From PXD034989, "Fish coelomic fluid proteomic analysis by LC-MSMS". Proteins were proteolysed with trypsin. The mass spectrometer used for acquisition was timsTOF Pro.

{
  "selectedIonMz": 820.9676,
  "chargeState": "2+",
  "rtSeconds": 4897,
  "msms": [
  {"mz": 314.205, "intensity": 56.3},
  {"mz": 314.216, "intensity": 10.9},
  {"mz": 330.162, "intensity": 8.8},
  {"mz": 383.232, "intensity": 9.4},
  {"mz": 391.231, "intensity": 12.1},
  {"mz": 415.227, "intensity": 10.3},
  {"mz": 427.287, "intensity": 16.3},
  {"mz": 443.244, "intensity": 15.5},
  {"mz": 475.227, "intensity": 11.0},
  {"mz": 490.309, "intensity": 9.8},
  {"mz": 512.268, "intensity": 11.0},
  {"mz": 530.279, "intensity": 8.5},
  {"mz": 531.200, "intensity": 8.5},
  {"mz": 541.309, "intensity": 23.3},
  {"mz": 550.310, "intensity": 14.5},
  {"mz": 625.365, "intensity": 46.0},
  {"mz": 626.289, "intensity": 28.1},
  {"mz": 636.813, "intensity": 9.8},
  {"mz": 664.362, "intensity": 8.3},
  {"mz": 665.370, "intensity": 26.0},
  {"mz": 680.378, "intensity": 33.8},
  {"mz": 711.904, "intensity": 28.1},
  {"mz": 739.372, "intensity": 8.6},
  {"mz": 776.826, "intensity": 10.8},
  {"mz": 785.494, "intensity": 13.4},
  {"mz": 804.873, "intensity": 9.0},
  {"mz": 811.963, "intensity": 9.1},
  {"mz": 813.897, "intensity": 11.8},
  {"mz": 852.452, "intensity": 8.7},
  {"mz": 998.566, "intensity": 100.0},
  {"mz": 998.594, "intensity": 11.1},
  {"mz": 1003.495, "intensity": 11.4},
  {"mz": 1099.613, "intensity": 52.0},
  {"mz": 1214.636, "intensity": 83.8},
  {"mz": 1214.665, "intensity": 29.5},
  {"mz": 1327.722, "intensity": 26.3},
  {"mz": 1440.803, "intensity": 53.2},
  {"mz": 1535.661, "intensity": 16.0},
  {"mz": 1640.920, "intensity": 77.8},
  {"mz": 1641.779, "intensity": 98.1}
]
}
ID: SLLIDTPYIHDILK
Confidence in the match: good
Modifications: none
Theoretical neutral mass: 1639.9185 Da
Mass error: +1.3 ppm
Bond coverage: 6 of 13
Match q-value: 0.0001
Precursor neutral mass: 1639.921 Da
Order taken from the database: S1-L2, P7-I9, H10-K14
Fragment assignments: [(314.205, "b(3)"), (330.162, "int(IDT)"), (427.287, "b(4)"), (541.309, "y(9)-H2O++"), (550.310, "y(9)++"), (625.365, "y(5)"), (626.289, "int(PYIHD)"), (664.362, "y(11)++"), (711.904, "y(12)-H2O++"), (739.372, "int(PYIHDI)"), (811.963, "precursor-H2O++"), (998.566, "y(8)"), (1099.613, "y(9)"), (1214.636, "y(10)"), (1327.722, "y(11)"), (1440.803, "y(12)"), (1640.920, "precursor")]